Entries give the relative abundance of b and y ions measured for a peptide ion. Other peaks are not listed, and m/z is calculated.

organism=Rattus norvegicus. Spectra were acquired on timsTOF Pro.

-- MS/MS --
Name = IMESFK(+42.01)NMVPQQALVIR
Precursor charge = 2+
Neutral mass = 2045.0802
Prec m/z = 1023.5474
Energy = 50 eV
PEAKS
245.132 | 0.17 b_2; 288.203 | 0.22 y_2
374.174 | 0.28 b_3; 387.271 | 0.14 y_3
461.206 | 0.13 b_4; 500.355 | 0.18 y_4
571.393 | 0.06 y_5; 608.275 | 0.18 b_5
699.451 | 0.22 y_6; 778.380 | 0.26 b_6
827.510 | 0.21 y_7; 892.423 | 0.13 b_7
924.562 | 1.00 y_8; 1023.464 | 0.14 b_8
1023.631 | 0.41 y_9; 1122.532 | 0.20 b_9
1154.671 | 0.13 y_10; 1268.714 | 0.15 y_11
1438.820 | 0.12 y_12

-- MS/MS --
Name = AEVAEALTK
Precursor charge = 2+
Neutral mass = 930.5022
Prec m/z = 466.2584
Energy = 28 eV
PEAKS
361.245 | 1.00 y_3; 371.193 | 0.62 b_4
432.282 | 0.48 y_4; 561.324 | 0.70 y_5
632.361 | 0.95 y_6; 731.430 | 0.98 y_7

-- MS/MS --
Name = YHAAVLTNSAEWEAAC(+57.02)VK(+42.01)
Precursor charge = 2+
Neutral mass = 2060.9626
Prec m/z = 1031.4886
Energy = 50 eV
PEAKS
288.192 | 1.00 y_2; 372.167 | 0.70 b_3
443.204 | 0.55 b_4; 448.222 | 0.51 y_3
519.260 | 0.84 y_4; 542.272 | 0.53 b_5
590.297 | 0.68 y_5; 655.356 | 0.50 b_6
719.339 | 0.72 y_6; 756.404 | 0.69 b_7
870.447 | 0.61 b_8; 905.419 | 0.30 y_7
957.479 | 0.38 b_9; 1028.516 | 0.08 b_10
1105.498 | 0.24 y_9; 1157.559 | 0.63 b_11
1306.573 | 0.15 y_11; 1343.638 | 0.55 b_12
1472.680 | 0.32 b_13; 1543.718 | 0.38 b_14

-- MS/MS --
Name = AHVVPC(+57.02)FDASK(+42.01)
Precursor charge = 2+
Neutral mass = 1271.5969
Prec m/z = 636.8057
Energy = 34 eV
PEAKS
189.123 | 0.28 y_1; 209.103 | 0.23 b_2
276.155 | 0.55 y_2; 308.172 | 1.00 b_3
347.193 | 0.23 y_3; 407.240 | 0.96 b_4
462.219 | 0.28 y_4; 504.293 | 0.40 b_5
609.288 | 0.42 y_5; 664.324 | 0.46 b_6
769.319 | 0.17 y_6; 811.392 | 0.13 b_7
866.371 | 0.63 y_7; 926.419 | 0.65 b_8
965.440 | 0.26 y_8; 997.456 | 0.35 b_9
1084.488 | 0.18 b_10

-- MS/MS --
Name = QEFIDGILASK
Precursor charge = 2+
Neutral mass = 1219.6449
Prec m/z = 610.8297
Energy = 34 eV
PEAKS
234.145 | 0.73 y_2; 258.108 | 0.65 b_2
305.182 | 0.36 y_3; 531.350 | 0.19 y_5
588.372 | 0.50 y_6; 703.398 | 0.60 y_7
803.393 | 0.40 b_7; 816.483 | 1.00 y_8
963.551 | 0.48 y_9; 1092.594 | 0.37 y_10

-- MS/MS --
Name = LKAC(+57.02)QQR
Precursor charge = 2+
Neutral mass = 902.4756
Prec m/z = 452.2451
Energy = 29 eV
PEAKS
242.186 | 0.87 b_2; 303.178 | 0.33 y_2
431.236 | 0.58 y_3; 591.267 | 0.68 y_4
601.313 | 0.08 b_5; 662.304 | 1.00 y_5
790.399 | 0.62 y_6

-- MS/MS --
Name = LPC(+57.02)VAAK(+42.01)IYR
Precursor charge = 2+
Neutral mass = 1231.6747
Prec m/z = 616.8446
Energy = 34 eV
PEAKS
211.144 | 0.09 b_2; 338.182 | 0.33 y_2
371.175 | 0.69 b_3; 451.266 | 0.40 y_3
470.243 | 0.17 b_4; 541.280 | 0.55 b_5
621.372 | 0.30 y_4; 692.409 | 0.67 y_5
763.446 | 1.00 y_6; 782.423 | 0.42 b_7
862.515 | 0.71 y_7; 895.507 | 0.21 b_8
1022.545 | 0.92 y_8; 1119.598 | 0.20 y_9

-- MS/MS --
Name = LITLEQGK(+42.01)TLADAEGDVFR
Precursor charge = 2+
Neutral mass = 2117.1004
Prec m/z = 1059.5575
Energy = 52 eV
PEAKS
227.175 | 0.56 b_2; 322.187 | 0.59 y_2
328.223 | 0.28 b_3; 421.256 | 0.65 y_3
441.307 | 0.35 b_4; 536.283 | 0.16 y_4
570.350 | 0.57 b_5; 593.304 | 1.00 y_5
698.408 | 0.31 b_6; 722.347 | 0.41 y_6
755.430 | 0.29 b_7; 793.384 | 0.81 y_7
908.411 | 0.49 y_8; 925.535 | 0.15 b_8
979.448 | 0.56 y_9; 1026.583 | 0.18 b_9
1092.532 | 0.27 y_10; 1139.667 | 0.25 b_10
1193.580 | 0.27 y_11; 1210.704 | 0.05 b_11
1325.731 | 0.18 b_12; 1363.685 | 0.10 y_12
1396.768 | 0.34 b_13; 1420.707 | 0.27 y_13
1525.811 | 0.23 b_14; 1548.765 | 0.15 y_14
1677.808 | 0.12 y_15

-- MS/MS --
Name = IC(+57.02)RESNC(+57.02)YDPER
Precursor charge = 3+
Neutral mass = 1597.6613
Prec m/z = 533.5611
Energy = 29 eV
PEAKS
380.674 | 0.33 b_6++; 401.214 | 0.83 y_3
430.223 | 0.41 b_3; 460.689 | 0.61 b_7++
516.241 | 0.55 y_4; 520.709 | 1.00 y_8++
559.266 | 0.26 b_4; 599.734 | 0.21 b_9++
646.298 | 0.51 b_5; 648.261 | 0.55 b_10++
663.281 | 0.38 y_10++; 679.305 | 0.46 y_5
743.296 | 0.09 y_11++; 760.341 | 0.65 b_6
839.335 | 0.40 y_6; 920.371 | 0.38 b_7

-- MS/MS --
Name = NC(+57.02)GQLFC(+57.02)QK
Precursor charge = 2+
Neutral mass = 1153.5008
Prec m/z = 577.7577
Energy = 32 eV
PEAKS
332.102 | 0.47 b_3; 435.202 | 1.00 y_3
460.161 | 0.49 b_4; 582.270 | 0.22 y_4
695.354 | 0.77 y_5; 720.313 | 0.33 b_6
823.413 | 0.51 y_6; 880.435 | 0.80 y_7
1040.465 | 0.78 y_8